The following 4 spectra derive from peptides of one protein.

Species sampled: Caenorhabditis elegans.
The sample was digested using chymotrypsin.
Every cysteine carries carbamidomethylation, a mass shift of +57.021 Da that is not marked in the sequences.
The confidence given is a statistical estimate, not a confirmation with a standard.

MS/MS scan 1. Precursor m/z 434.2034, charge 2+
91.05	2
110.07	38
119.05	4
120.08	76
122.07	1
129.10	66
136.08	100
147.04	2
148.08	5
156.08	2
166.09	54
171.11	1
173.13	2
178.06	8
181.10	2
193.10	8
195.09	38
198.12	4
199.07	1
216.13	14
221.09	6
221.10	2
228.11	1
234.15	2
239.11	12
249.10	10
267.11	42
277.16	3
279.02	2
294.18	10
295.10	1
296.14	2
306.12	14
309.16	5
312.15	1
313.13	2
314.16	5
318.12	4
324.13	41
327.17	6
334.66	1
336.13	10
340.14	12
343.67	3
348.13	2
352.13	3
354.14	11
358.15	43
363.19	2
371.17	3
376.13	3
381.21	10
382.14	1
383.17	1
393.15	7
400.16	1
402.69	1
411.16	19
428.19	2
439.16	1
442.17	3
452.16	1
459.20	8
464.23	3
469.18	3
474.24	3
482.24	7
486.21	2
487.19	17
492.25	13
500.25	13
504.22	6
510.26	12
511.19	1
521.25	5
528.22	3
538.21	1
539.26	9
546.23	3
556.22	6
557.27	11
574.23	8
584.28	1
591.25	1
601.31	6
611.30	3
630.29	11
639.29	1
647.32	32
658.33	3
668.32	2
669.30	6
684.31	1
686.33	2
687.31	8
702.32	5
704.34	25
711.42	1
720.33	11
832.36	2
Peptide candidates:
1. YGHESKF, very high
Ions assigned: y1 +F (166.09), y2 +K (294.18), y3 +S (381.21), y4 +E (510.26), y5 +H (647.32), y6 +G (704.34), b2 +YG (221.09), b3 +H (358.15), b4 +E (487.19), b5 +S (574.23), b6 +K (702.32), y1-18 (148.08), y2-17 (277.16), y4-18 (492.25), y5-17 (630.29), y6-18 (686.33), y6-17 (687.31), y6-18(2+) (343.67), b3-18 (340.14), b4-18 (469.18), b5-18 (556.22), b6-18 (684.31), a2 (193.10), a4 (459.20), a5 (546.23), internal-GH (195.09), internal-SK-18 (198.12), internal-SK (216.13), internal-HE-28 (239.11), internal-HE-18 (249.10), internal-HE (267.11), internal-GHE-18 (306.12), internal-GHE (324.13), internal-HES-18 (336.13), internal-HES (354.14), internal-GHES (411.16), internal-HESK (482.24), immonium H (110.07), immonium F (120.08), immonium Y (136.08)

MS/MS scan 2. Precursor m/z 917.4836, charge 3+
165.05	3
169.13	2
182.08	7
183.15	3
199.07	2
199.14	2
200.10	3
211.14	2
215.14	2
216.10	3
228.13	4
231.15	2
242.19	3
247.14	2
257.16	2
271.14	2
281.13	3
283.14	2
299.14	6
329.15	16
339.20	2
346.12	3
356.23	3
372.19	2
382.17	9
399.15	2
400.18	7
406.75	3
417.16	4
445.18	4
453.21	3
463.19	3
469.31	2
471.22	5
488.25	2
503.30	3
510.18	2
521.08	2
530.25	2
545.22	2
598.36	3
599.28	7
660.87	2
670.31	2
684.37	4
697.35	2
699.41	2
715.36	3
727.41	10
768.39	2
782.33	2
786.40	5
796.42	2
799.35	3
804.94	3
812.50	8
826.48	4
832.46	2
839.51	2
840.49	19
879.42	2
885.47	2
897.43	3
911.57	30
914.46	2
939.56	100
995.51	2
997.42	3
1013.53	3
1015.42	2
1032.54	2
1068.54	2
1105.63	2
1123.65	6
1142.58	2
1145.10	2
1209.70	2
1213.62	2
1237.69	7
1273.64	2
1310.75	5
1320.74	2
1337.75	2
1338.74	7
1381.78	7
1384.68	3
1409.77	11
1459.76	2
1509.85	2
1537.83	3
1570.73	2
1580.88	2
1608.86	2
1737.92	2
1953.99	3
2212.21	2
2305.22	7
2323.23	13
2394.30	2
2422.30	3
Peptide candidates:
1. LGGITREIVPSNTAQAESEIKQVFY, very high
Ions assigned: y1 +Y (182.08), y2 +F (329.15), y5 +KQV (684.37), y8 +SEI (1013.53), y9 +E (1142.58), y10 +A (1213.62), b3 +LGG (228.13), b6 +ITR (598.36), b7 +E (727.41), b8 +I (840.49), b9 +V (939.56), b11 +PS (1123.65), b12 +N (1237.69), b13 +T (1338.74), b14 +A (1409.77), b15 +Q (1537.83), b16 +A (1608.86), b16(2+) (804.94), b17 +E (1737.92), b19 +SE (1953.99), b22 +IKQ (2323.23), b23 +V (2422.30), y16-18(2+) (897.43), y19-17(2+) (1068.54), b11-18 (1105.63), b13-18 (1320.74), b13-18(2+) (660.87), b16-17(2+) (796.42), b22-18 (2305.22), a7 (699.41), a8 (812.50), a9 (911.57), a12 (1209.70), a13 (1310.75), a14 (1381.78), a16 (1580.88), a23 (2394.30), internal-AQ (200.10), internal-IT (215.14), internal-NT (216.10), internal-IK (242.19), internal-VF (247.14), internal-KQ (257.16), internal-AQA (271.14), internal-PSN-18 (281.13), internal-PSN (299.14), internal-ESE (346.12), internal-KQV (356.23), internal-TAQA (372.19), internal-PSNT (400.18), internal-AESE (417.16), internal-IKQV (469.31), internal-PSNTA (471.22), internal-KQVF (503.30), internal-PSNTAQ (599.28)

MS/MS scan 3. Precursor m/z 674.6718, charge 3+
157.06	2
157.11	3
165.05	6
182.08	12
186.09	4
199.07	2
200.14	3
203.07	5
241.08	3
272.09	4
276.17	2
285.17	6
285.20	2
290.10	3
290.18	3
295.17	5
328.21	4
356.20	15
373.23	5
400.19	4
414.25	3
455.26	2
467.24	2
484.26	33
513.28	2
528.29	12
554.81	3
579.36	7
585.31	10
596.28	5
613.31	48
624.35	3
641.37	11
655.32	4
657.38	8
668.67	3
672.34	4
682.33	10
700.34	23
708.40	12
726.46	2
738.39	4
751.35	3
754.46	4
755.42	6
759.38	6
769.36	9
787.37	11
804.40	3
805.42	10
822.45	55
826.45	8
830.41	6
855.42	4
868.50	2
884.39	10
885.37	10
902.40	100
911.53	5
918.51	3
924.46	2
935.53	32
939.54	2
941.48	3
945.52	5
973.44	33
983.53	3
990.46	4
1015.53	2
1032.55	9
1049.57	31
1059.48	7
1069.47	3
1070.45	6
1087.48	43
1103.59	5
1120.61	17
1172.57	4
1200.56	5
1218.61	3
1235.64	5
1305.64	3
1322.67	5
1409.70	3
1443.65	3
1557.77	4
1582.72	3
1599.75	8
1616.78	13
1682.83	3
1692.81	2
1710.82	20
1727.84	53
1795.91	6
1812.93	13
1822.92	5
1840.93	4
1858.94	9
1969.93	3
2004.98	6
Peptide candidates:
1. RQAQESSDANLNERKIY, very high
Ions assigned: y1 +Y (182.08), y2 +I (295.17), y4 +RK (579.36), y4(2+) (290.18), y5 +E (708.40), y6 +N (822.45), y7 +L (935.53), y8 +N (1049.57), y9 +A (1120.61), y10 +D (1235.64), y11 +S (1322.67), y12 +S (1409.70), b2 +RQ (285.17), b3 +A (356.20), b4 +Q (484.26), b5 +E (613.31), b6 +S (700.34), b7 +S (787.37), b8 +D (902.40), b9 +A (973.44), b10 +N (1087.48), b11 +L (1200.56), b13 +NE (1443.65), b14 +R (1599.75), b15 +K (1727.84), b16 +I (1840.93), y6-17 (805.42), y7-17 (918.51), y8-17 (1032.55), y9-17 (1103.59), y10-17 (1218.61), y11-17 (1305.64), y16-18(2+) (924.46), b4-17 (467.24), b5-17 (596.28), b6-18 (682.33), b7-18 (769.36), b8-18 (884.39), b8-17 (885.37), b10-18 (1069.47), b10-17 (1070.45), b14-17 (1582.72), b15-17 (1710.82), b15-18(2+) (855.42), b16-18 (1822.92), a3 (328.21), a5 (585.31), a6 (672.34), a7 (759.38), a10 (1059.48), a11 (1172.57), a16 (1812.93), prec-18(3+) (668.67), internal-AN (186.09), internal-SD (203.07), internal-SSD-18 (272.09), internal-RK (285.20), internal-SSD (290.10), internal-NER (400.19), internal-ERK (414.25), internal-LNER (513.28), internal-NERK (528.29)

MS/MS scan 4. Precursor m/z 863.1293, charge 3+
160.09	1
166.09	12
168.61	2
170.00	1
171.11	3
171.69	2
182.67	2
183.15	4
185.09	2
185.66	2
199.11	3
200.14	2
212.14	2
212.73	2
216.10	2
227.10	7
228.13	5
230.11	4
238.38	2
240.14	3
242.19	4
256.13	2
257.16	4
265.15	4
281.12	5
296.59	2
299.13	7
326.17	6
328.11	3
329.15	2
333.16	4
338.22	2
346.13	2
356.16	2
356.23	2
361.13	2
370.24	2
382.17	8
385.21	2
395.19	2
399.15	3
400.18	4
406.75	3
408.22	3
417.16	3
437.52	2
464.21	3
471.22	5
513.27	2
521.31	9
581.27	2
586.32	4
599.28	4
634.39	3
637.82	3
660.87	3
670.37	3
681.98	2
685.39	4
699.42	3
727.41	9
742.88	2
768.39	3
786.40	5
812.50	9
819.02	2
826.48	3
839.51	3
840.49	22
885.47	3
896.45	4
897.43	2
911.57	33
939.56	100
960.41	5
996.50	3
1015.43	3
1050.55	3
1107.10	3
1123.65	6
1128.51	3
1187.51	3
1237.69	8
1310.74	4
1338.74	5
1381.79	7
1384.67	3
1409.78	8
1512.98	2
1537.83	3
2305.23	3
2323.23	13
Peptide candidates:
1. LGGITREIVPSNTAQAESEIKQVF, very high
Ions assigned: y1 +F (166.09), y2 +V (265.15), y4 +KQ (521.31), y5 +I (634.39), y9 (1050.55), b2 +LG (171.11), b3 +G (228.13), b7 (727.41), b8 +I (840.49), b9 +V (939.56), b11 +PS (1123.65), b12 +N (1237.69), b13 +T (1338.74), b14 +A (1409.78), b15 +Q (1537.83), b22 (2323.23), b13-18(2+) (660.87), b22-18 (2305.23), a3 (200.14), a7 (699.42), a8 (812.50), a9 (911.57), a13 (1310.74), a14 (1381.79), internal-PS (185.09), internal-NT (216.10), internal-IK (242.19), internal-KQ (257.16), internal-PSN-18 (281.12), internal-PSN (299.13), internal-ESE-18 (328.11), internal-QAE (329.15), internal-ESE (346.13), internal-KQV (356.23), internal-IKQ (370.24), internal-PSNT (400.18), internal-AESE (417.16), internal-PSNTA (471.22), internal-PSNTAQ (599.28)

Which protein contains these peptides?
Ras GTPase-activating protein-binding protein gtbp-1 (gtbp-1, Q21351).

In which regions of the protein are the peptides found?
YGHESKF (59-65), RQAQESSDANLNERKIY (313-329), LGGITREIVPSNTAQAESEIKQVF (330-353), LGGITREIVPSNTAQAESEIKQVFY (330-354).

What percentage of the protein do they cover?
49 of 473 residues; coverage 10%.